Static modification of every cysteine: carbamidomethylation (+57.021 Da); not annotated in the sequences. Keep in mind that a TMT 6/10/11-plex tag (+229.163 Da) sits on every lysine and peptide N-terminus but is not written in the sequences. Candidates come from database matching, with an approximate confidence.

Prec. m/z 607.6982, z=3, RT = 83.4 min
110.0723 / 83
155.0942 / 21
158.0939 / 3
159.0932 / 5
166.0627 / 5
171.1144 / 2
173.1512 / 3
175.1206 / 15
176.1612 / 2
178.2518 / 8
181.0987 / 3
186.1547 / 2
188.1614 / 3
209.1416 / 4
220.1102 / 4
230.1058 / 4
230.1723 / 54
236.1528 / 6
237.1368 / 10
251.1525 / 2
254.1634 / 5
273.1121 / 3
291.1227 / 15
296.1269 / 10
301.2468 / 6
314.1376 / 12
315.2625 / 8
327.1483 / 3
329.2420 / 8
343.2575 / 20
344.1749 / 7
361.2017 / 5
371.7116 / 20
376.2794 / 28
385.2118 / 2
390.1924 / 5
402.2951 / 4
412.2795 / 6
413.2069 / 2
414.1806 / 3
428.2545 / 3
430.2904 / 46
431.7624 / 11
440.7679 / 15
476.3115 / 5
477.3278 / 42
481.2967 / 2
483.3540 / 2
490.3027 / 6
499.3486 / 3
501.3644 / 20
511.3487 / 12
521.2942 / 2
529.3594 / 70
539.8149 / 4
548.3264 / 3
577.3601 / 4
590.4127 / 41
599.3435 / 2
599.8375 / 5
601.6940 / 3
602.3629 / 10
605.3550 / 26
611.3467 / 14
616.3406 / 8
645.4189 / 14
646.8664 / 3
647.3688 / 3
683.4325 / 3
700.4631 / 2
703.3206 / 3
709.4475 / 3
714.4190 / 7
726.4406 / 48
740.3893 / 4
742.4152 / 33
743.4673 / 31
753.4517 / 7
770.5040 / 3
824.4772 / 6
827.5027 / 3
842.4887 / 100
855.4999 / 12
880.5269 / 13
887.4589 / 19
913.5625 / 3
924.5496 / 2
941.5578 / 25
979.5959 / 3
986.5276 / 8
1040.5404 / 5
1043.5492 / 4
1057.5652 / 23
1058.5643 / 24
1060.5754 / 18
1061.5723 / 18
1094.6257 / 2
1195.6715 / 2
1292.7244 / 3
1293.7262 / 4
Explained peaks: y1 376.2794 | y2 477.3278 | y3 590.4127 | y4 743.4673 | y5 880.5269 | y5^2 440.7679 | y6 979.5959 | y6^2 490.3027 | y7 1094.6257 | y8 1195.6715 | y9 1292.7244 | y9^2 646.8664 | b1 343.2575 | b2 430.2904 | b3 529.3594 | b6 842.4887 | b7 941.5578 | b8^2 539.8149 | b9^2 616.3406 | y4-NH3 726.4406 | y5-H2O^2 431.7624 | y6-H2O^2 481.2967 | b2-H2O 412.2795 | b3-H2O 511.3487 | b5-H2O 709.4475 | b6-H2O 824.4772 | a1 315.2625 | a2 402.2951 | a3 501.3644 | a7 913.5625 | precursor-H2O^3 601.6940 | internal-VH-CO 209.1416 | internal-VH 237.1368 | internal-HH[Oxidation] 291.1227 | internal-PTD-H2O 296.1269 | internal-PTD 314.1376 | internal-SVPT 385.2118 | internal-VHH[Oxidation] 390.1924 | internal-VPTD 413.2069 | internal-PTDVHH[Oxidation] 703.3206 | imm(H) 110.0723 | tag ion 230.1723 | y9^2 M+1 647.3688 | y9 M+1 1293.7262
Hits: {"LSVPTDVHH[Oxidation]LTK": "probable, 90%"}
PTMs: oxidation on H9; Elemental formula: C76[13C]8H139N19[15N]2O23; Calculated mass: 1820.0562 Da; Precursor mass error: +9.1 ppm; Intensity explained: 64%; Cleavages seen: 11 of 11; Protein: DNA-directed RNA polymerase subunit beta (rpoB, B8G1V8); Location: 279-290; Protein's organism: Desulfitobacterium hafniense; Measured neutral mass: 1820.073 Da; Order not fixed by the main ion series: none

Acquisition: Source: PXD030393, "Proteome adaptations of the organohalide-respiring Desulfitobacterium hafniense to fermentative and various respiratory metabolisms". The sample under study is from Desulfitobacterium hafniense DCB-2. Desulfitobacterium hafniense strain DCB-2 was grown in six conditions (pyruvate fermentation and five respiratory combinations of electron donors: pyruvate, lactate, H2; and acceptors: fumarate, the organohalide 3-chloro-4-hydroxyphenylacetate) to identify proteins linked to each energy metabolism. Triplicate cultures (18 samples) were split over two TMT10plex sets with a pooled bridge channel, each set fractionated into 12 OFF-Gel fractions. The sample: strain: DCB-2; material: cells; extract: OFF-Gel peptide fraction; fraction: 09. Proteins were subjected to digestion with trypsin. The fragmentation method was HCD, and the measurements were made on Orbitrap Fusion Lumos.